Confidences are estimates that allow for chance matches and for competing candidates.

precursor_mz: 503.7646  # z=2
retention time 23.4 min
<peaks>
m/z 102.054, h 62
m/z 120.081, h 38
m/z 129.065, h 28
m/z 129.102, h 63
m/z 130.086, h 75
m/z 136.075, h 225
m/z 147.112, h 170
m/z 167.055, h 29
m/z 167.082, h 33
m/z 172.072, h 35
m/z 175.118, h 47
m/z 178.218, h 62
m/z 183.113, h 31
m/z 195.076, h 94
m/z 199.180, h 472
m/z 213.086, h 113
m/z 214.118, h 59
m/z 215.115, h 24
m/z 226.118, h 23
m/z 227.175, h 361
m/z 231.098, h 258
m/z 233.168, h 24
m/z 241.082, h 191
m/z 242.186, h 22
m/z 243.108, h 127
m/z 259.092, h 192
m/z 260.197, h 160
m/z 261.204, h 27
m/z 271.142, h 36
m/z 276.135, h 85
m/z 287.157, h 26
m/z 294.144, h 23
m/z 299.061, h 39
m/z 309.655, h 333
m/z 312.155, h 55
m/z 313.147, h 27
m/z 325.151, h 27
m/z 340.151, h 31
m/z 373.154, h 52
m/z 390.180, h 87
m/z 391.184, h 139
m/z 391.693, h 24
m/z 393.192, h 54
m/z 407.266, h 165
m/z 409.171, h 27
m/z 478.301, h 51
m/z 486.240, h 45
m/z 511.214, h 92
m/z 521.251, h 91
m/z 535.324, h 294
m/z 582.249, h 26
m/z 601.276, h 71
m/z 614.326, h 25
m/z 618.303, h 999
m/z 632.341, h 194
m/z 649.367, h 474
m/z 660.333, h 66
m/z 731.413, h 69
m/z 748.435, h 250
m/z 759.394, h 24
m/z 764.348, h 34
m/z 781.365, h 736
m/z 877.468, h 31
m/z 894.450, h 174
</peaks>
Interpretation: EEVNGAFLK
Match probability: 0.99
Mods: none
Chemical formula: C45H71N11O15
Calculated mass: 1005.5131 Da
Precursor error: +1.5 ppm
Intensity explained: 40%
Cleavages seen: 8 of 8
Source protein: Uncharacterized protein (I4F81_009581, A0ACC3CAQ7)
Ion assignments: 649.37 y(6), 535.32 y(5), 231.10 a(2), 748.44 y(7), 632.34 y(6)-17, 259.09 b(2), 241.08 b(2)-18, 147.11 y(1), 407.27 y(3), 260.20 y(2), 243.11 int NGA, 511.21 b(5)-18, 390.18 int NGAF, 276.14 int GAF, 130.09 y(1)-17, 731.41 y(7)-17, 129.10 y(1)-18, 102.05 a(1), 478.30 y(4), 120.08 imm F, 271.14 int VNG, 340.15 b(3)-18, 877.47 y(8), 582.25 b(6)-18, 242.19 y(2)-18

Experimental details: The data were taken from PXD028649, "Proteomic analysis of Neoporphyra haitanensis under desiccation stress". The specimen is from Pyropia haitanensis. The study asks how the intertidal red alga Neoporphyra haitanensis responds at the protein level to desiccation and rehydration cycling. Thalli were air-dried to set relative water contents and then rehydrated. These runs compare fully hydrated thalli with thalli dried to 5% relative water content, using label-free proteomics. Sample conditions: material: thalli; treatment: desiccation to 5% relative water content. Digest: trypsin. MS/MS on Orbitrap Fusion Lumos, fragmentation by HCD.